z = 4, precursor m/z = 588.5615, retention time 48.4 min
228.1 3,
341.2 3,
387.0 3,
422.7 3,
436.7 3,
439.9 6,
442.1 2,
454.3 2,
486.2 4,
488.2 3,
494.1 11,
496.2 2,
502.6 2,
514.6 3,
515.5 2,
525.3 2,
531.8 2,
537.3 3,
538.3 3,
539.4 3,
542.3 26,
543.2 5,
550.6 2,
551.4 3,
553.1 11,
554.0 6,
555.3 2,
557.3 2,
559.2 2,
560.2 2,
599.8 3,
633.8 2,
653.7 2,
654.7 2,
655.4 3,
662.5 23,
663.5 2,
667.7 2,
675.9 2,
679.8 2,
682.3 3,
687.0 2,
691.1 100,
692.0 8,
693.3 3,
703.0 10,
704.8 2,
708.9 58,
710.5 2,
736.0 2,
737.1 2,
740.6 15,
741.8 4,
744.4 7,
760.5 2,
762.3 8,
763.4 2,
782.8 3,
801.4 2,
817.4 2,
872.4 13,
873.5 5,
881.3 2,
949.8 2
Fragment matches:
- y9++, 553.1
- y11++, 662.5
- y12++, 691.1
- y13++, 740.6
- y13+++, 494.1
- b2, 228.1
- b5, 555.3
- b8, 872.4
- y19-H2O+++ or y19-NH3+++, 703.0
- y19+++ or b7, 708.9
- b8 iso1, 873.5
Sequence: INPETPGYVGFANLPNQVHRK (very strong)
Modifications: none | Formula: C106H163N31O30 | Theoretical neutral mass: 2350.2182 Da | Error: -0.6 ppm | Intensity explained: 59% | Neutral mass: 2350.217 Da

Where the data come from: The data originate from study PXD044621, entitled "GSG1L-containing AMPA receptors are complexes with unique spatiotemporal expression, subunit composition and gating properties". Sample: Rattus norvegicus. Cleaved with trypsin. Instrument for these spectra: LTQ Orbitrap Elite. Fragment tolerance: 0.5 m/z.